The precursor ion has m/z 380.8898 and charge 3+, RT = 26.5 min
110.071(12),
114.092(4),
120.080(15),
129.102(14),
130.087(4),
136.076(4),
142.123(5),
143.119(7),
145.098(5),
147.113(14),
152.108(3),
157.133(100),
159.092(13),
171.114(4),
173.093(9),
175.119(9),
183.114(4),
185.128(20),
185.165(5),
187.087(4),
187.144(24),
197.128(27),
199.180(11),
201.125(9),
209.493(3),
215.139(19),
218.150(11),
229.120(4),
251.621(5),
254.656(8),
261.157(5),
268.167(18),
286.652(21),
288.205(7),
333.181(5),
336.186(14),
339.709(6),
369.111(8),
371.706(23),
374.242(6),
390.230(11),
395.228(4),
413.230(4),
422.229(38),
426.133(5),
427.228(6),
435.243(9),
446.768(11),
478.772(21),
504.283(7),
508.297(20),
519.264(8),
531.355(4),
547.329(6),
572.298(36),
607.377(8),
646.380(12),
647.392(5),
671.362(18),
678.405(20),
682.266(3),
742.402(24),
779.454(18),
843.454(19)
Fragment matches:
175.119 → y1 +R
288.205 → y2 +I
435.243 → y3 +M(ox)
572.298 → y4 +H
286.652 → y4²⁺
671.362 → y5 +V
336.186 → y5²⁺
742.402 → y6 +A
371.706 → y6²⁺
843.454 → y7 +T
422.229 → y7²⁺
478.772 → y8²⁺ +L
185.128 → b2 +AI
427.228 → b8²⁺
508.297 → y4-CH4SO
254.656 → y4-CH4SO²⁺
678.405 → y6-CH4SO
779.454 → y7-CH4SO
390.230 → y7-CH4SO²⁺
446.768 → y8-CH4SO²⁺
157.133 → a2
143.119 → int AV-CO
145.098 → int TA-CO
171.114 → int AV
173.093 → int TA
187.144 → int LT-CO
197.128 → int LT-H2O
215.139 → int LT
110.071 → immonium H
Possible identities:
1. AILTAVHM(ox)IR, confident
Modifications: oxidation on M8
Formula: C50H89N15O13S
Calculated mass: 1139.6485 Da
Intensity explained: 69%
Bond coverage: 8 of 9
From protein: AP-1 complex subunit gamma-like 2 (AP1G2, O75843)
Position in protein: 158-167
Observed mass: 1139.648 Da
Residues whose order the peaks leave open: A1-I2

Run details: This one is from Homo sapiens. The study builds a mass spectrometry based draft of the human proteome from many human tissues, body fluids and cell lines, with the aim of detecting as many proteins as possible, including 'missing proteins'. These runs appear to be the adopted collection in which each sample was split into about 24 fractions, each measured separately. Peptides were produced with trypsin as the protease. Fragmentation was done with HCD.